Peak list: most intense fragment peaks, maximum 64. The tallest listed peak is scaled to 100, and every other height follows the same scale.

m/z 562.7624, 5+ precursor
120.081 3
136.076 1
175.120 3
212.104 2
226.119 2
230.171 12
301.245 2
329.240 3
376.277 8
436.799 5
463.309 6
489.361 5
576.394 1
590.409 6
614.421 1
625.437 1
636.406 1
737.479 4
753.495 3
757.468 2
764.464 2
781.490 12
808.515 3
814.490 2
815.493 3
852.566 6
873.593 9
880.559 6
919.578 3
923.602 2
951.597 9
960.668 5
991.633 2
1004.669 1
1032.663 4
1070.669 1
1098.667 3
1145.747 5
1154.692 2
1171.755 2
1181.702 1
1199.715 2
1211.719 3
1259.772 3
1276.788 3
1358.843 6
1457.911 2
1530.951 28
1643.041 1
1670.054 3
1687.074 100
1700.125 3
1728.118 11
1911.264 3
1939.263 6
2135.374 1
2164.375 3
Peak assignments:
F immonium 120.081
tag ion 230.171
y1 376.277
y2 463.309
y3 576.394
b4 960.668
b6 1171.755
a9 1700.125
b9 1728.118
Likeliest peptide: [TMT6plex]-IFIK[TMT6plex]PNAQK[TMT6plex]PLPQALSK[TMT6plex]
How sure: 0.90
Lower-ranked matches: none close
Monoisotopic mass: 2808.7765 Da
Precursor mass error: -0.3 ppm
Matched intensity: 16%
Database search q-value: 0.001
Protein match: Exosome complex component 10 (EXOSC10, Q01780)
Protein positions: 202-218
Species: Homo sapiens
Order not shown by the fragments: I1-K4, P5-N6, A7-K9, P10-A14

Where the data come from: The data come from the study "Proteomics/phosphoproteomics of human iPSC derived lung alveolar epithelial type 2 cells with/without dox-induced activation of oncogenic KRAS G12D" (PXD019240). Sampled organism(s): Homo sapiens. Sample details: strain: iPSC line with NKX2-1 GFP and SFTPC tdTomato reporters; material: iPSC-derived alveolar epithelial type 2 cells; genotype: doxycycline-inducible KRAS G12D in AAVS1; extract: whole proteome; tmt mix: doxycycline vs vehicle. Cleaved with trypsin. Acquisition was done on Q Exactive HF-X. The software merged each recognised isotope cluster into one peak at charge 1.